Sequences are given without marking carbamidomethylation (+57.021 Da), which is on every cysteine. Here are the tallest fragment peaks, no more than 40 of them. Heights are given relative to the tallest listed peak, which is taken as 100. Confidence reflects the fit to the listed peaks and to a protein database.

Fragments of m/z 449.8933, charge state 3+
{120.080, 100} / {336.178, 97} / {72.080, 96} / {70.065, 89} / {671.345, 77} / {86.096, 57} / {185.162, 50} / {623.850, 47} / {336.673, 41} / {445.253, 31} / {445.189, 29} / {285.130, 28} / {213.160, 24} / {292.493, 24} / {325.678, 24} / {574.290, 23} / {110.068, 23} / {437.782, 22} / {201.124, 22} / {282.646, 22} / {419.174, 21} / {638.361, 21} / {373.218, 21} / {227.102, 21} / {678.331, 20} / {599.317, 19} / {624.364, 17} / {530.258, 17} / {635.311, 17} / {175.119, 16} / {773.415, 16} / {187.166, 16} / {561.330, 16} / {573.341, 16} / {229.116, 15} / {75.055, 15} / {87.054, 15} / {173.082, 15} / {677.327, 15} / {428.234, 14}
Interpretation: LVEMGFPEAQAR (fairly confident)
PTMs: none
Calculated mass: 1346.6653 Da
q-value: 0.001
Precursor neutral mass: 1346.658 Da
Order taken from the database: L1-V2, E3-G5, A9-A11
Peak labels:
{120.080, 100} <imm. F> / {336.178, 97} <y6(2+)> / {72.080, 96} <imm. V> / {70.065, 89} <imm. P> / {671.345, 77} <y6> / {86.096, 57} <imm. L/I> / {185.162, 50} <a2> / {623.850, 47} <none> / {336.673, 41} <none> / {445.253, 31} <y4> / {445.189, 29} <none> / {285.130, 28} <none> / {213.160, 24} <b2> / {292.493, 24} <none> / {325.678, 24} <none> / {574.290, 23} <y5> / {110.068, 23} <none> / {437.782, 22} <none> / {201.124, 22} <int. VE-28> / {282.646, 22} <none> / {419.174, 21} <none> / {638.361, 21} <none> / {373.218, 21} <none> / {227.102, 21} <int. PE> / {678.331, 20} <none> / {599.317, 19} <none> / {624.364, 17} <none> / {530.258, 17} <b5> / {635.311, 17} <none> / {175.119, 16} <y1> / {773.415, 16} <none> / {187.166, 16} <none> / {561.330, 16} <none> / {573.341, 16} <none> / {229.116, 15} <int. VE> / {75.055, 15} <none> / {87.054, 15} <none> / {173.082, 15} <none> / {677.327, 15} <b6> / {428.234, 14} <none>

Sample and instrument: This one is from Morus alba. Experimental condition: material: suspension culture cells; extract: total protein, phenol extraction, tryptic digest; treatment: control (unelicited); time: 72 h. The digesting enzyme was trypsin. Measured on 6550 iFunnel Q-TOF LC/MS (CID).